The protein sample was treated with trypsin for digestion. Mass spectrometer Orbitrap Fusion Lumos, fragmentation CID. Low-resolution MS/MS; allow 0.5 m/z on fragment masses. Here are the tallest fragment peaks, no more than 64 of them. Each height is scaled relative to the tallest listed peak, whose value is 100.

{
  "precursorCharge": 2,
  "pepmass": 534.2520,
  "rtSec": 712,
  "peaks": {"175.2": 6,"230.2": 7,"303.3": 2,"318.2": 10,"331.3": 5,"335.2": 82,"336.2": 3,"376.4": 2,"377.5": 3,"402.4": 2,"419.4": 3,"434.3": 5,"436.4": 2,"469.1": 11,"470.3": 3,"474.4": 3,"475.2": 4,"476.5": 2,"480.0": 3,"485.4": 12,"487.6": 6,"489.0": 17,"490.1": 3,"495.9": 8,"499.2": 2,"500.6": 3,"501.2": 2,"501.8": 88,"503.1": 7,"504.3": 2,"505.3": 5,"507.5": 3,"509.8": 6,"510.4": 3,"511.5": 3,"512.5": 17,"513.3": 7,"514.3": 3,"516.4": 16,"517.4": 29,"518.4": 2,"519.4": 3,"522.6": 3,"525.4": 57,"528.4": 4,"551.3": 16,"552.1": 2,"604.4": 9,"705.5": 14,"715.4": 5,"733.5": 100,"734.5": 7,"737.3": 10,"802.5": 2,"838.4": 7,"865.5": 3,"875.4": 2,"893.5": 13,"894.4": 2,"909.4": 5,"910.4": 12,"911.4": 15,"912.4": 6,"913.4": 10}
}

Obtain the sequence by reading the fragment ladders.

Charge 2+ and m/z 534.2520 put the neutral mass of the precursor at 1066.489 Da.

The y series is read from the C-terminus and starts from water plus a proton (19.018):
y1 175.2: +156.2 = R
y2 335.2: +160.0 = C(+57.02)
y4 551.3: +216.1 = perhaps D + T, or E + S (order unknown)
y? 737.3: +186.0 = perhaps W, or A + D, or E + G, or S + V (order unknown)
Remainder from the last y ion to MH+: 330.2 = T with the terminal +229.16

Take a proton (1.007) as the start and read the b series from the N-terminus:
b1 331.3: +330.3 = T with the terminal +229.16
b? 517.4: +186.1 = perhaps W, or A + D, or E + G, or S + V (order unknown)
b? 604.4: +87.0 = S
b? 733.5: +129.1 = E
b? 893.5: +160.0 = C(+57.02)
MH+ minus water minus the last b ion: 156.0 = R

Reading, N- to C-terminus: [+229.1629]-T(186.1 Da)SEC[+57.0215]R (unresolved stretches are given as masses).

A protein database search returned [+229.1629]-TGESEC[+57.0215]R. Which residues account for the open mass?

186.1 = GE (calculated 186.064)
The peptide's calculated mass is 1066.492 Da.

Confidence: 98%
Interpreted peaks: 175.2 = y1, 303.3 = a1, 318.2 = y2-NH3, 331.3 = b1, 335.2 = y2, 517.4 = b3, 518.4 = b3 isotope, 525.4 = precursor-H2O++, 551.3 = y4, 552.1 = y4 isotope, 604.4 = b4, 715.4 = b5-H2O, 733.5 = b5, 734.5 = b5 isotope, 737.3 = y6, 875.4 = b6-H2O, 893.5 = b6, 894.4 = b6 isotope